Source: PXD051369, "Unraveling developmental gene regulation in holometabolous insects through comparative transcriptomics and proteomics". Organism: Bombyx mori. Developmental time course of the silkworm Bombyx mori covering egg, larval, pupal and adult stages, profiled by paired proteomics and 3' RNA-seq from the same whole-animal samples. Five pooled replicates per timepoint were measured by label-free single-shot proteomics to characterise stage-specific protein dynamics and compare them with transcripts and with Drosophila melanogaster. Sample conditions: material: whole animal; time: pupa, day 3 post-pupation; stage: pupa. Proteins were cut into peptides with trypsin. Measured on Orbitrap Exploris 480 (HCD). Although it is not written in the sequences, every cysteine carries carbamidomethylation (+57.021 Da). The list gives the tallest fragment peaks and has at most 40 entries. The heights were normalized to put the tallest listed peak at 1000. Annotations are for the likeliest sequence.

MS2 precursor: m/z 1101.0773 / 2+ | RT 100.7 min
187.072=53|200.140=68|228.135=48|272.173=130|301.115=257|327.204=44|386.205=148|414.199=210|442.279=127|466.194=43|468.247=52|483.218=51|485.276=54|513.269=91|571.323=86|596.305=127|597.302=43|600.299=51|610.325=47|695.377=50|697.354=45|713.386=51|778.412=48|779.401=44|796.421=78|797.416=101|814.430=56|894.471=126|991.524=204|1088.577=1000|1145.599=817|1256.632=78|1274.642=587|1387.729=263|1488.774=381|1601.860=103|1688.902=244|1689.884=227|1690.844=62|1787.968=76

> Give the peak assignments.
272.173 = y_2 +PR | 442.279 = y_4 +GL | 571.323 = y_5 +E | 797.416 = y_7 +PE | 894.471 = y_8 +P | 991.524 = y_9 +P | 1088.577 = y_10 +P | 1145.599 = y_11 +G | 1274.642 = y_12 +E | 1387.729 = y_13 +I | 1488.774 = y_14 +T | 1601.860 = y_15 +L | 1688.902 = y_16 +S | 1787.968 = y_17 +V | 187.072 = b_2 +GE | 301.115 = b_3 +N | 414.199 = b_4 +I | 513.269 = b_5 +V | 600.299 = b_6 +S | 713.386 = b_7 +L | 814.430 = b_8 +T | 779.401 = y_7-H2O | 1256.632 = y_12-H2O | 695.377 = b_7-H2O | 796.421 = b_8-H2O | 386.205 = a_4 | 485.276 = a_5 | 200.140 = NI-CO internal | 228.135 = NI internal | 327.204 = NIV internal

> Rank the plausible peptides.
1) GENIVSLTIEGPPPPEEGLPR (confidence 99%)

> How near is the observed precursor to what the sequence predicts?
The computed m/z is 1101.0761; the error is therefore +1.1 ppm.

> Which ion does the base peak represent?
At m/z 1088.577 the ion is y_10, which denotes the last 10 residues (PPPPEEGLPR), charge 1+.